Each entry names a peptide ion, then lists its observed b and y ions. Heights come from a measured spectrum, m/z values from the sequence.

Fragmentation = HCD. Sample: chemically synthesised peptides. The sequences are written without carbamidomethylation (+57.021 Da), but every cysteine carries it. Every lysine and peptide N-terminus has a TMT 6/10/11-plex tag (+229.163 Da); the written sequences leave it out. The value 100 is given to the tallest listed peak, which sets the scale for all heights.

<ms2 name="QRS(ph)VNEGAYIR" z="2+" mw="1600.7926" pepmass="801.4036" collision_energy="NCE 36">
<Mz>175.119 288.203 358.229 451.266 514.330 522.303 540.755 576.274 579.325 657.806 708.367 822.410 921.479</Mz>
<intensity>100 8 22 6 27 9 5 7 58 6 5 8 20</intensity>
<ann>"y1" "y2" "b1" "y3" "b2" "y4" "b7++" "b8++" "y5" "b9++" "y6" "y7" "y8"</ann>
</ms2>

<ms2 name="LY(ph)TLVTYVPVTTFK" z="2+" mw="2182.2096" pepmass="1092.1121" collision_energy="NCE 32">
<Mz>343.254 376.276 523.344 586.284 624.392 687.332 725.440 800.416 824.508 899.484 921.561 1000.532 1020.629 1163.595 1183.692 1262.663 1284.740 1383.808 1458.785 1496.893 1597.940</Mz>
<intensity>18 26 19 15 17 14 22 30 2 42 100 8 19 9 14 35 20 7 2 3 2</intensity>
<ann>"b1" "y1" "y2" "b2" "y3" "b3" "y4" "b4" "y5" "b5" "y6" "b6" "y7" "b7" "y8" "b8" "y9" "y10" "b10" "y11" "y12"</ann>
</ms2>

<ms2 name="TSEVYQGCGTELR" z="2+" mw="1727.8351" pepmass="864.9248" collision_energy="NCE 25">
<Mz>175.119 288.203 331.218 418.250 547.292 575.315 646.361 735.345 792.367 809.424 920.425 937.483 994.504 1083.489 1154.535 1182.557 1311.600 1398.632 1441.647</Mz>
<intensity>40 100 37 15 46 7 46 4 27 27 15 31 6 30 4 22 7 9 19</intensity>
<ann>"y1" "y2" "b1" "b2" "b3" "y5" "b4" "y6" "y7" "b5" "y8" "b6" "b7" "y9" "b8" "y10" "y11" "y12" "b11"</ann>
</ms2>

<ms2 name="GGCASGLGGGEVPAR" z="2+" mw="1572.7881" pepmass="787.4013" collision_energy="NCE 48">
<Mz>175.119 246.156 287.192 343.209 344.213 442.277 504.244 575.281 628.341 644.309 662.313 685.363 719.334 742.384 832.418 889.440 912.490 946.461 999.522 1003.483 1070.559 1132.525</Mz>
<intensity>100 7 24 54 28 52 53 27 4 3 31 4 75 10 14 11 6 13 4 16 4 12</intensity>
<ann>"y1" "y2" "b1" "y3" "b2" "y4" "b3" "b4" "y6" "y14++" "b5" "y7" "b6" "y8" "b7" "b8" "y10" "b9" "y11" "b10" "y12" "b11"</ann>
</ms2>

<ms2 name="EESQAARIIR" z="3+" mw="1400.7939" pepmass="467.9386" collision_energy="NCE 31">
<Mz>175.119 201.147 279.198 288.203 314.716 350.235 359.213 401.287 414.264 457.780 488.255 501.264 522.301 557.806 575.287 614.348 628.425 699.462 703.346 774.383 845.420</Mz>
<intensity>100 1 2 15 5 6 18 30 4 63 50 38 28 31 32 58 1 2 27 12 3</intensity>
<ann>"y1" "y3++" "y4++" "y2" "y5++" "y6++" "b1" "y3" "y7++" "y8++" "b2" "b7++" "y9++" "b8++" "b3" "b9++" "y5" "y6" "b4" "b5" "b6"</ann>
</ms2>

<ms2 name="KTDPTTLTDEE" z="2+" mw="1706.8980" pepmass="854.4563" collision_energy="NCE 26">
<Mz>148.060 277.103 392.130 493.178 501.305 551.829 587.428 606.262 608.371 658.895 688.476 707.309 716.408 780.930 803.503 905.410 1001.603 1102.651 1215.735</Mz>
<intensity>3 5 6 8 12 23 8 6 33 22 4 4 42 17 100 41 3 3 3</intensity>
<ann>"y1" "y2" "y3" "y4" "b5++" "b6++" "b1" "y5" "b7++" "b8++" "b2" "y6" "b9++" "b10++" "b3" "y8" "b5" "b6" "b7"</ann>
</ms2>

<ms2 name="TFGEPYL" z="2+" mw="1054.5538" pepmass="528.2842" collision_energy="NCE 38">
<Mz>132.102 295.165 331.218 392.218 478.286 535.308 664.350 761.403 924.466</Mz>
<intensity>10 7 8 6 10 22 100 8 5</intensity>
<ann>"y1" "y2" "b1" "y3" "b2" "b3" "b4" "b5" "b6"</ann>
</ms2>

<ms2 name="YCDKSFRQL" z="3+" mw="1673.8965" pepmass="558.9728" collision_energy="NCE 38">
<Mz>132.102 393.234 504.314 513.278 556.794 630.328 641.842 650.362 668.291 708.379</Mz>
<intensity>22 22 100 67 89 67 33 11 67 11</intensity>
<ann>"y1" "b1" "y6++" "b4++" "b5++" "b6++" "y8++" "y5" "b3" "b7++"</ann>
</ms2>

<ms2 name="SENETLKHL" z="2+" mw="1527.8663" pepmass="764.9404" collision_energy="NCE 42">
<Mz>269.161 317.202 446.245 560.288 626.419 630.864 689.330 699.393 739.503 790.378 840.550 903.462 969.593 1083.636 1212.679</Mz>
<intensity>54 36 49 29 66 54 66 43 16 100 19 68 9 11 15</intensity>
<ann>"y2" "b1" "b2" "b3" "y3" "b7++" "b4" "b8++" "y4" "b5" "y5" "b6" "y6" "y7" "y8"</ann>
</ms2>

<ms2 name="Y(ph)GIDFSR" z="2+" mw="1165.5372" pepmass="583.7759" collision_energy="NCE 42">
<Mz>175.119 262.151 409.219 473.200 524.246 530.221 637.330 643.305 694.352 758.332 905.401</Mz>
<intensity>73 15 100 16 10 22 3 20 10 83 8</intensity>
<ann>"y1" "y2" "y3" "b1" "y4" "b2" "y5" "b3" "y6" "b4" "b5"</ann>
</ms2>